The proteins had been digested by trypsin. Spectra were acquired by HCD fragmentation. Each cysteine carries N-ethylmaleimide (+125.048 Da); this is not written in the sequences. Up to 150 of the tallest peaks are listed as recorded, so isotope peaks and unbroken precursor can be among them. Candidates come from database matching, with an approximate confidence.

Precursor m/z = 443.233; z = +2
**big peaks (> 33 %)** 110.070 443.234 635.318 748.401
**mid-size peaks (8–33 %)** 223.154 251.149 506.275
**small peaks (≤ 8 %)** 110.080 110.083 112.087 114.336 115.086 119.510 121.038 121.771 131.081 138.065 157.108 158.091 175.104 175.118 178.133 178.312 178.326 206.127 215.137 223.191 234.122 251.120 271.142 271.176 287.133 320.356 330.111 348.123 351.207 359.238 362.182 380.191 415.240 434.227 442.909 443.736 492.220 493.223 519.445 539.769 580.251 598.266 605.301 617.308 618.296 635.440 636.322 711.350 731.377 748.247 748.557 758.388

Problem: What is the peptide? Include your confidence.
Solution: HLESMIR
Estimated confidence: high

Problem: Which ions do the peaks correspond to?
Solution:
110.070 → imm H
112.087 → imm R-NH3
157.108 → y1-H2O+
158.091 → y1-NH3+
175.118 → y1+
223.154 → a2+
251.149 → b2+
271.176 → y2-NH3+
330.111 → int. ESM-H2O
348.123 → int. ESM
362.182 → b3-H2O+
380.191 → b3+
434.227 → parent-H2O++
443.234 → parent++
443.736 → parent++ 13C
506.275 → y4+
580.251 → b5-H2O+
598.266 → b5+
617.308 → y5-H2O+
618.296 → y5-NH3+
635.318 → y5+
636.322 → y5+ 13C
711.350 → b6+
731.377 → y6-NH3+
748.401 → y6+

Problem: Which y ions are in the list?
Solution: y1, y4, y5 and y6.

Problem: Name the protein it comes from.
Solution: DNA replication licensing factor MCM2 (RHTO0S_01e04830g, A0A061ALR4, Rhodotorula toruloides), residues 771 to 777; the same sequence is also encoded elsewhere (other genes: 2).

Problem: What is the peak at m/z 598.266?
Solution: The annotation at m/z 598.266 is b5+, which stands for the first 5 residues (HLESM), charge 1+.

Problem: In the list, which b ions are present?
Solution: b2, b3, b5 and b6.